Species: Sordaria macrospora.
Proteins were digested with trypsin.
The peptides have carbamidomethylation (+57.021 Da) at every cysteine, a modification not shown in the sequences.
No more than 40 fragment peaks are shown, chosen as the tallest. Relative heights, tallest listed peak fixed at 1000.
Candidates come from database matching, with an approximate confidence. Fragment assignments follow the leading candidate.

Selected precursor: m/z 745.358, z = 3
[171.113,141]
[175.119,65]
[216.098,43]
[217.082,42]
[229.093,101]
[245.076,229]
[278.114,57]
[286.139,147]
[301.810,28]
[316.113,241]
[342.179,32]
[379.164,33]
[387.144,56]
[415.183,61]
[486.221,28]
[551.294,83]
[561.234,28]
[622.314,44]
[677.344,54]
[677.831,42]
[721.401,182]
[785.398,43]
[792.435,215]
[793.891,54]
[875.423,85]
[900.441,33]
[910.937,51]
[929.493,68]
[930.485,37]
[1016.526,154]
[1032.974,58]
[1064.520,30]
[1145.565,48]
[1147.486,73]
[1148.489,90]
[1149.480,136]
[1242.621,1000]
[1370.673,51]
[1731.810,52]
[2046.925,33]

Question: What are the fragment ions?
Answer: 175.119 y1, 551.294 y4, 721.401 y6, 792.435 y7, 929.493 y8, 1016.526 y9, 1145.565 y10, 1242.621 y11, 1370.673 y12, 171.113 b2, 286.139 b3, 415.183 b4, 486.221 b5, 1731.810 y15-NH3, 2046.925 y18-NH3, 216.098 NT internal, 217.082 ES internal, 245.076 DE internal, 278.114 YN internal, 316.113 DEA internal

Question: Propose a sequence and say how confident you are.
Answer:
  AVDEAYNTQPESHAGIYNVR - 0.99

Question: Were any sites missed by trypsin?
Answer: Zero.